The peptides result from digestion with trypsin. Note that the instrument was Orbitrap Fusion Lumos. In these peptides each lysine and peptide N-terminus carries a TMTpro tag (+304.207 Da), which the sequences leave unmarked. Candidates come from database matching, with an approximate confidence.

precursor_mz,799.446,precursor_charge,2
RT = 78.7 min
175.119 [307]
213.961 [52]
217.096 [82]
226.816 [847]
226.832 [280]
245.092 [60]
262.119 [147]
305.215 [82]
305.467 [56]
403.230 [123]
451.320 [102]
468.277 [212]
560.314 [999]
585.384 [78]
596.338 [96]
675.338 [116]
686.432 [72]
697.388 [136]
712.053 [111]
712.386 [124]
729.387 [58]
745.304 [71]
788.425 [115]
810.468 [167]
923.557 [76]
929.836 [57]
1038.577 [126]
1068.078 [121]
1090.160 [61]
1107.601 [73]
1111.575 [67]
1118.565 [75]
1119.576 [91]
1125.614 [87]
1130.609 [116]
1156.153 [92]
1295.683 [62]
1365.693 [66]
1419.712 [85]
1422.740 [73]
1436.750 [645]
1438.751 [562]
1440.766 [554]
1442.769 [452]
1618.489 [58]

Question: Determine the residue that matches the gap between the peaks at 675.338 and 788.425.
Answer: The two peaks differ by 113.087; this matches leucine or isoleucine (L/I), residue mass 113.084.

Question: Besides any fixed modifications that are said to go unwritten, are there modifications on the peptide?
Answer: The answer is no.

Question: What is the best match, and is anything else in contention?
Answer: YQTLLDSIQGR (confidence 0.99)

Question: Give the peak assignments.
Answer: {"y1": 175.119, "cleaved tag": 305.215, "b1": 468.277, "y5": 560.314, "b2": 596.338, "y6": 675.338, "b3": 697.388, "y7": 788.425, "b4": 810.468, "b5": 923.557, "b6": 1038.577, "b7-H2O": 1107.601, "b7": 1125.614, "y10": 1130.609}